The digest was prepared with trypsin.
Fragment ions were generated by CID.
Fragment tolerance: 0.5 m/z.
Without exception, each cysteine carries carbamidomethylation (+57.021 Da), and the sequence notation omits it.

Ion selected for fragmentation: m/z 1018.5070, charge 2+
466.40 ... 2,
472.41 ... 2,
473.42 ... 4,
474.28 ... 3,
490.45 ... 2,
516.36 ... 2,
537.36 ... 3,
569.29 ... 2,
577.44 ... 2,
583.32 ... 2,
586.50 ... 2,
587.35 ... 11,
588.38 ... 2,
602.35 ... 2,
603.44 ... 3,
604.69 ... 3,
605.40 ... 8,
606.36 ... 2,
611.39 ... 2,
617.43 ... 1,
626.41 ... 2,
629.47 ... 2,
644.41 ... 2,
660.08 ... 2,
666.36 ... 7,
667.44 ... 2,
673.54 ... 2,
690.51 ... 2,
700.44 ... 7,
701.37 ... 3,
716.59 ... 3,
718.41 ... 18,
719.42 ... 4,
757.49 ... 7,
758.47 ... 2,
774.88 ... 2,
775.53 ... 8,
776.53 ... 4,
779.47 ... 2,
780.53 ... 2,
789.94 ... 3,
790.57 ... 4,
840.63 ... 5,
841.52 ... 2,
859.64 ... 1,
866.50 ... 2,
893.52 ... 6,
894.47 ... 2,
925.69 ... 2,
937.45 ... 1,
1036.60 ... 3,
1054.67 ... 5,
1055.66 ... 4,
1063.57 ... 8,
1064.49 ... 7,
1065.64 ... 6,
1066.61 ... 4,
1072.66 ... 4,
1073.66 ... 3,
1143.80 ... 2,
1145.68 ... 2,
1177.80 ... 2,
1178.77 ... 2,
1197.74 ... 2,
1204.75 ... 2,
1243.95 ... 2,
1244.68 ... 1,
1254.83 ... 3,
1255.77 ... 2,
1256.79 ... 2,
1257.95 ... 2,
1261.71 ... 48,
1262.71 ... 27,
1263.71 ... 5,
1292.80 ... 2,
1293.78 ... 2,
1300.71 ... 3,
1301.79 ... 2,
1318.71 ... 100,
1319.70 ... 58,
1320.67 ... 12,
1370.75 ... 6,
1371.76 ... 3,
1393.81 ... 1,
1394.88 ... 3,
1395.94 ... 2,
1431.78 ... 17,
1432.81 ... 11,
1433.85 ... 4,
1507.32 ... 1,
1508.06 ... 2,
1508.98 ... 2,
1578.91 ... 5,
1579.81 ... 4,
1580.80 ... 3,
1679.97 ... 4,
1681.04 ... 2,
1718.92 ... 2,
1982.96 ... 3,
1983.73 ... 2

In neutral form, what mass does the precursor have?
2034.999 Da, from (m/z − 1.00728) × 2.

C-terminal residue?
K = lysine.

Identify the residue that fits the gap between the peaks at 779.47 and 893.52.
The gap comes to 114.05. The residue that fits is asparagine (N), residue mass 114.04.

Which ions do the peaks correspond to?
y5 537.36
b6-H2O 587.35
b6 605.40
b6 iso1 606.36
y13^2 660.08
y6 666.36
y6 iso1 667.44
a7 690.51
b7-H2O 700.44
b7-H2O iso1 701.37
y14^2 716.59
b7 718.41
b7 iso1 719.42
b8-H2O 757.49
b8 775.53
b8 iso1 776.53
y7 779.47
y15^2 789.94
y16^2 840.63
y8 893.52
y8 iso1 894.47
b11-H2O 1054.67
b11-H2O iso1 1055.66
y10 1063.57
b11 1072.66
b11 iso1 1073.66
b12 1143.80
y12 1261.71
y12 iso1 1262.71
y13-H2O 1300.71
y13 1318.71
y13 iso1 1319.70
b14 1370.75
b14 iso1 1371.76
y14 1431.78
y14 iso1 1432.81
y15 1578.91
y15 iso1 1579.81
y16 1679.97
y16 iso1 1681.04

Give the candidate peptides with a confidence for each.
DAGITFIGPTVANIEAM[Oxidation]GDK (almost certain)

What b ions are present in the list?
b6, b7, b8, b11, b12 and b14.